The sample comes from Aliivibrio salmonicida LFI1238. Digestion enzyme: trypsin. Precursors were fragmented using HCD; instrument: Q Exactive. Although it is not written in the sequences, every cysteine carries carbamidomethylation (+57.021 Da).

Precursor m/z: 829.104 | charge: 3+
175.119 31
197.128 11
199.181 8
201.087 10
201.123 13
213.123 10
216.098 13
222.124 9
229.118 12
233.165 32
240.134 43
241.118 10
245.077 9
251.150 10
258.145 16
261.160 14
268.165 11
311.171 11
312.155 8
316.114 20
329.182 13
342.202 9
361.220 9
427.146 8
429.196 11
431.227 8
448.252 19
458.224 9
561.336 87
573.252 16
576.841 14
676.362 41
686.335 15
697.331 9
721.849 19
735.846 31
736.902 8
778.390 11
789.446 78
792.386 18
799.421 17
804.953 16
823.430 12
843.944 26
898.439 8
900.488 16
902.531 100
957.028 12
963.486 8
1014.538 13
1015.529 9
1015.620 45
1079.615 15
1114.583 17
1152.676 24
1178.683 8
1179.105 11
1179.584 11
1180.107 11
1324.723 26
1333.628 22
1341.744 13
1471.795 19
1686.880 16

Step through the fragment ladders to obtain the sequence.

A neutral mass of 2484.290 Da follows from the precursor at m/z 829.104 with charge 3+.

Take water plus a proton (19.018) as the start and read the y series from the C-terminus:
y1 175.119: +156.101 = R
y3 361.220: +186.101 = maybe S + V; order not shown
y4 448.252: +87.032 = S
y5 561.336: +113.084 = L/I
y6 676.362: +115.026 = D
y7 789.446: +113.084 = L/I
y8 902.531: +113.085 = L/I
y9 1015.620: +113.089 = L/I
y10 1152.676: +137.056 = H
y12 1324.723: +172.047 = maybe D + G; order not shown
y13 1471.795: +147.072 = F
y15 1686.880: +215.085 = maybe N + T, or Q + S; order not shown
MH+ - last y ion: 798.42 = a gap of unknown composition

Reading from the N-terminal end, the b series starts at a proton (1.007):
b2 258.145: +257.138 = maybe E + K, or R + T; order not shown
b3 329.182: +71.037 = A
b4 458.224: +129.042 = E
b5 573.252: +115.028 = D
b6 686.335: +113.083 = L/I
b7 799.421: +113.086 = L/I
b? 1333.628: +534.207 = a gap of unknown composition

So far the sequence reads (257.138 Da)AEDLL(215.085 Da)F(172.047 Da)HLLLDLS(186.101 Da)R, with masses in place of the unread parts. Each L may be isoleucine.

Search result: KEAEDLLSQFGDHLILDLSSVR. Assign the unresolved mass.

The gap of 257.138 is KE, calculated 257.138.
The gap of 215.085 is SQ, calculated 215.091.
The gap of 172.047 is GD, calculated 172.048.
The gap of 186.101 is SV, calculated 186.100.
Total: 2484.286 Da calculated, 2484.290 Da from the precursor.

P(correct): 99%
What each peak is: 175.12: y1 | 361.22: y3 | 448.25: y4 | 561.34: y5 | 676.36: y6 | 789.45: y7 | 902.53: y8 | 1015.62: y9 | 1152.68: y10 | 576.84: y10^2+ | 1324.72: y12 | 1471.80: y13 | 1686.88: y15 | 843.94: y15^2+ | 900.49: y16^2+ | 957.03: y17^2+ | 1014.54: y18^2+ | 1114.58: y20^2+ | 1179.11: y21^2+ | 258.15: b2 | 329.18: b3 | 458.22: b4 | 573.25: b5 | 686.34: b6 | 799.42: b7 | 1333.63: b12 | 735.85: b13^2+ | 792.39: b14^2+ | 431.23: y4-17 | 240.13: b2-18 | 241.12: b2-17 | 311.17: b3-18 | 312.16: b3-17 | 823.43: precursor-17^3+ | 201.09: int(EA) | 201.12: int(LS) | 216.10: int(SQ) | 229.12: int(DL) | 245.08: int(ED) | 251.15: int(HL) | 316.11: int(AED) | 342.20: int(DLL) | 429.20: int(AEDL)